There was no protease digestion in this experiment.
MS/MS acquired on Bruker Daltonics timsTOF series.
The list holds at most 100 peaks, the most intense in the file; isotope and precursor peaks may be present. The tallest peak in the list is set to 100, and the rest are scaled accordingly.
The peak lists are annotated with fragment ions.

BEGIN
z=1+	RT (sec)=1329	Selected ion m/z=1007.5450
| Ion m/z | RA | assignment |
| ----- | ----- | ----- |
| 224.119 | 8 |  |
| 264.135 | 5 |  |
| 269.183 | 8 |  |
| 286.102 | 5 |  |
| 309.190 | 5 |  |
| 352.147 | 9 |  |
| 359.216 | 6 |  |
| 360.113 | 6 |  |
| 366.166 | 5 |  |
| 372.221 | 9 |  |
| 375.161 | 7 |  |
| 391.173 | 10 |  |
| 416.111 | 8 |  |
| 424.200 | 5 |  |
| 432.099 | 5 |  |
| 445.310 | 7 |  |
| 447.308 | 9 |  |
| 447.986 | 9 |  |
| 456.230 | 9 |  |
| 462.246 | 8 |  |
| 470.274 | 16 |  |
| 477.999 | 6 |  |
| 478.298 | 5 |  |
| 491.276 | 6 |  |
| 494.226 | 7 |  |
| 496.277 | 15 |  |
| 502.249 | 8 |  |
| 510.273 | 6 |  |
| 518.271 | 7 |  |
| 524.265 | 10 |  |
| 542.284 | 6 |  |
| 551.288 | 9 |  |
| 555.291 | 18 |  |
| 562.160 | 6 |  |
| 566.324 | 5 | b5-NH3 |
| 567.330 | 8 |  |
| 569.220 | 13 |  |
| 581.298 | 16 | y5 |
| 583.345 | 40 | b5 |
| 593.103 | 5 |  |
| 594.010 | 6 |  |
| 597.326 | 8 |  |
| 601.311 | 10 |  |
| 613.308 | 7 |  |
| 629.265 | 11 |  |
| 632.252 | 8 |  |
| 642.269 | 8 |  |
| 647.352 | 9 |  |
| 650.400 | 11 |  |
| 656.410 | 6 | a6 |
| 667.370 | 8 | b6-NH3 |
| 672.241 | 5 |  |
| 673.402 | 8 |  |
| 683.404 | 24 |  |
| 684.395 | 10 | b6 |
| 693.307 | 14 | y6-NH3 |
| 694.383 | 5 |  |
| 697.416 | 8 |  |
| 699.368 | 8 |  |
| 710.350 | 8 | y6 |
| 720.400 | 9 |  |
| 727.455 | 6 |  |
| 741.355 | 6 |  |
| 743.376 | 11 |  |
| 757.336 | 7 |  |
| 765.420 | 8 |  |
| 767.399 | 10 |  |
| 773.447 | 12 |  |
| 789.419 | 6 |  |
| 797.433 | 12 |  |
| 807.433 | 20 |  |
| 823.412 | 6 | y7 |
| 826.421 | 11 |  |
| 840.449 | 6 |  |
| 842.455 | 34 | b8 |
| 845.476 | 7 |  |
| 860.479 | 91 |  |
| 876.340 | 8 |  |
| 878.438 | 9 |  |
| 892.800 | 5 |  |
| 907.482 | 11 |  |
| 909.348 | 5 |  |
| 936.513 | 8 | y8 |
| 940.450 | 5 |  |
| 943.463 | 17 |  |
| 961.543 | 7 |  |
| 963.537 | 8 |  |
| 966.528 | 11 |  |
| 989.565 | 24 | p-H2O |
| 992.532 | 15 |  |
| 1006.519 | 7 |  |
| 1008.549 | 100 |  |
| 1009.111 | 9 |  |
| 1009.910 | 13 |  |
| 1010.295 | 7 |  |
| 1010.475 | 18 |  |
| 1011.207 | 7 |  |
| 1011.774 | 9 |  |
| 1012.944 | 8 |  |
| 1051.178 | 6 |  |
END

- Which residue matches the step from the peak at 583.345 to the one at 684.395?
  The two peaks differ by 101.050; this matches threonine (T), residue mass 101.048.

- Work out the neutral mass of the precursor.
  Neutral mass: 1006.538 Da; formula: (m/z − 1.00728) × 1.

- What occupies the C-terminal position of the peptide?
  Residue: phenylalanine (F).

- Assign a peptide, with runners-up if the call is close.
  AIIERTASF (high)

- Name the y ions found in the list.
  y5, y6, y7 and y8.

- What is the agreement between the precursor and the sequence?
  The mass error is -7.0 ppm, as the calculated m/z is 1007.5520.

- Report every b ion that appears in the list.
  b5, b6 and b8.

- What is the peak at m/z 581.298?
  m/z 581.298: y5, the last 5 residues (RTASF), charge 1+.